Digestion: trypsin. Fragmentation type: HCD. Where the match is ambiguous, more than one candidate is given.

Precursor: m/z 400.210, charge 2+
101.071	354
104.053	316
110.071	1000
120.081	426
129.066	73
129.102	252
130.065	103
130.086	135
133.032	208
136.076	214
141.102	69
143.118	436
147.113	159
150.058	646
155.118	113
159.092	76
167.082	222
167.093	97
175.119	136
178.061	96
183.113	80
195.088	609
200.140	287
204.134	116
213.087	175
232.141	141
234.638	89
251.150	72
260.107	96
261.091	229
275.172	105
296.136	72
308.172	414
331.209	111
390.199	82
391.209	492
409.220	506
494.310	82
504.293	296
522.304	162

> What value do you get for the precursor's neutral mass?
798.405 Da, i.e. (m/z − 1.00728) × 2.

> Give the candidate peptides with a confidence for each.
GHLTLQM (98%)

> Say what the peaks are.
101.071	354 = immonium Q
104.053	316 = immonium M
110.071	1000 = immonium H
120.081	426 = unknown
129.066	73 = unknown
129.102	252 = unknown
130.065	103 = unknown
130.086	135 = unknown
133.032	208 = unknown
136.076	214 = unknown
141.102	69 = unknown
143.118	436 = unknown
147.113	159 = unknown
150.058	646 = y1
155.118	113 = unknown
159.092	76 = unknown
167.082	222 = unknown
167.093	97 = a2
175.119	136 = unknown
178.061	96 = unknown
183.113	80 = unknown
195.088	609 = b2
200.140	287 = unknown
204.134	116 = unknown
213.087	175 = unknown
232.141	141 = unknown
234.638	89 = unknown
251.150	72 = internal-HL
260.107	96 = y2-H2O
261.091	229 = y2-NH3
275.172	105 = unknown
296.136	72 = unknown
308.172	414 = b3
331.209	111 = unknown
390.199	82 = unknown
391.209	492 = precursor-H2O^2
409.220	506 = b4
494.310	82 = a5
504.293	296 = b5-H2O
522.304	162 = b5